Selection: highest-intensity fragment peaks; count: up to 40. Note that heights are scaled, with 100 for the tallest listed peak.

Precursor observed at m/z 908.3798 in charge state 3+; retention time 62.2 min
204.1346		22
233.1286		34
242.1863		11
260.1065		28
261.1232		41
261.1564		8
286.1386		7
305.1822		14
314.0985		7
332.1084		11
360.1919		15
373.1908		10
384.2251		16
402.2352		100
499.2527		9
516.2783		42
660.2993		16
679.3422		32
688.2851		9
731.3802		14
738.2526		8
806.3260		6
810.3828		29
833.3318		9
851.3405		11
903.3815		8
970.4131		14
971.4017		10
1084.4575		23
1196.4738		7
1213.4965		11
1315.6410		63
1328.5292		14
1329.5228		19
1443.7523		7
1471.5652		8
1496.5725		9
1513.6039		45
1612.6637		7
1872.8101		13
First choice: GIDSEDAYPYVGQDENC[+57.0215]MYNPTGK
Assignment confidence: 99%
Elemental formula: C115H167N29O44S2
Calculated mass: 2722.1163 Da
Error: +0.5 ppm
Intensity explained: 75%
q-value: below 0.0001
Precursor neutral mass: 2722.118 Da
Order taken from the database: G1-D3, S4-A7, P9-Y10, G12-Q13, G23-K24
Annotation: {"y2+": 204.1346, "internal YP-CO": 233.1286, "internal YP": 261.1232, "b3+": 286.1386, "y3+": 305.1822, "internal DSE-H2O": 314.0985, "internal DSE": 332.1084, "internal PYV": 360.1919, "y4-H2O+": 384.2251, "y4+": 402.2352, "y5-NH3+": 499.2527, "y5+": 516.2783, "internal PYVGQD": 660.2993, "y6+": 679.3422, "b7+": 688.2851, "y7+": 810.3828, "b8-H2O+": 833.3318, "b8+": 851.3405, "y8+": 970.4131, "y9+": 1084.4575, "y10-NH3+": 1196.4738, "y10+": 1213.4965, "y11+": 1328.5292, "y11+ M+1": 1329.5228, "y13-NH3+": 1496.5725, "y13+": 1513.6039, "y14+": 1612.6637}

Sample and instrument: The sample was taken from Ovis aries. Sample conditions: material: primary lymphatic muscle cells (cultured); medium: DMEM high glucose with 10% fetal bovine serum; pooling: cells pooled from three sheep by leg of origin. For digestion, trypsin was used. For these measurements the instrument was Q Exactive.